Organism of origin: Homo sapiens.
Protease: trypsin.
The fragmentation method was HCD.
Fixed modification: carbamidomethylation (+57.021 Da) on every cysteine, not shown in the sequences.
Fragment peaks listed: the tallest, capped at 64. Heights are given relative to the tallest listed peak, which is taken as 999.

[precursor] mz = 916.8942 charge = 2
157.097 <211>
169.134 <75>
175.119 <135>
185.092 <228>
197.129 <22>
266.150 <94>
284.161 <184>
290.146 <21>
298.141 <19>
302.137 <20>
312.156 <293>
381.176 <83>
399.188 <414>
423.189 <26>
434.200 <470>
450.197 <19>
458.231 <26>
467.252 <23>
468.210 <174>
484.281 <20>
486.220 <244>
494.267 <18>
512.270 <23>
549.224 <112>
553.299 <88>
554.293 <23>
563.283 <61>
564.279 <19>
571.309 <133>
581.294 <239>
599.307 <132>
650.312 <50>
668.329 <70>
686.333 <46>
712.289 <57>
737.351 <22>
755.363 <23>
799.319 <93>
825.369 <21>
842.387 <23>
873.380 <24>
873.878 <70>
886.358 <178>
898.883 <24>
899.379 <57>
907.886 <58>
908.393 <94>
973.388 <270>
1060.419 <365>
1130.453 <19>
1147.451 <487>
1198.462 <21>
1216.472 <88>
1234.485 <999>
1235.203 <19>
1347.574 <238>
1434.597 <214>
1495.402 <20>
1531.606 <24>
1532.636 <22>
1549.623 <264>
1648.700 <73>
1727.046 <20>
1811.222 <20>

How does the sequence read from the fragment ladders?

Precursor neutral mass is 1831.774 Da (m/z 916.8942, charge state 2+).

With water plus a proton (19.018) as the starting point, the y ladder from the C-terminus reads:
y1 175.119: +156.101 = R
y2 290.146: +115.027 = D
y4 434.200: +144.054 = a gap (could be G + S, in either order)
y5 549.224: +115.024 = D
y6 712.289: +163.065 = Y
y7 799.319: +87.030 = S
y8 886.358: +87.039 = S
y9 973.388: +87.030 = S
y10 1060.419: +87.031 = S
y11 1147.451: +87.032 = S
y12 1234.485: +87.034 = S
y13 1347.574: +113.089 = L/I
y14 1434.597: +87.023 = S
y15 1549.623: +115.026 = D
y16 1648.700: +99.077 = V
Delta (MH+ - last y): 184.08 = a gap (could be P + S, in either order)

For the b series, read from the N-terminus and start from a proton (1.007):
b2 185.092: +184.085 = a gap (could be P + S, in either order)
b3 284.161: +99.069 = V
b4 399.188: +115.027 = D
b5 486.220: +87.032 = S
b6 599.307: +113.087 = L/I
b7 686.333: +87.026 = S

Sequence with mass gaps: {184.085}VDSLSSSSSSYD{144.054}DR. L stands for leucine or isoleucine, which have the same mass.

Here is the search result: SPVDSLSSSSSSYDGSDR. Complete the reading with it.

SP weighs 184.085, for the gap of 184.085.
GS weighs 144.053, for the gap of 144.054.
The peptide's calculated mass is 1831.771 Da.

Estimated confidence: very high
Peak annotations:
* 157.097 = a2
* 169.134 = internal PV-CO
* 175.119 = y1
* 185.092 = b2
* 197.129 = internal PV
* 266.150 = b3-H2O
* 284.161 = b3
* 290.146 = y2
* 302.137 = internal VDS
* 312.156 = internal PVD
* 381.176 = b4-H2O
* 399.188 = b4
* 434.200 = y4
* 468.210 = b5-H2O
* 486.220 = b5
* 512.270 = internal PVDSL
* 549.224 = y5
* 571.309 = a6
* 581.294 = b6-H2O
* 599.307 = b6
* 668.329 = b7-H2O
* 686.333 = b7
* 712.289 = y6
* 755.363 = b8-H2O
* 799.319 = y7
* 842.387 = b9-H2O
* 873.380 = y17²⁺
* 886.358 = y8
* 907.886 = precursor-H2O²⁺
* 908.393 = precursor-H2O²⁺ 13C
* 973.388 = y9
* 1060.419 = y10
* 1147.451 = y11
* 1216.472 = y12-H2O
* 1234.485 = y12
* 1347.574 = y13
* 1434.597 = y14
* 1531.606 = y15-H2O
* 1549.623 = y15
* 1648.700 = y16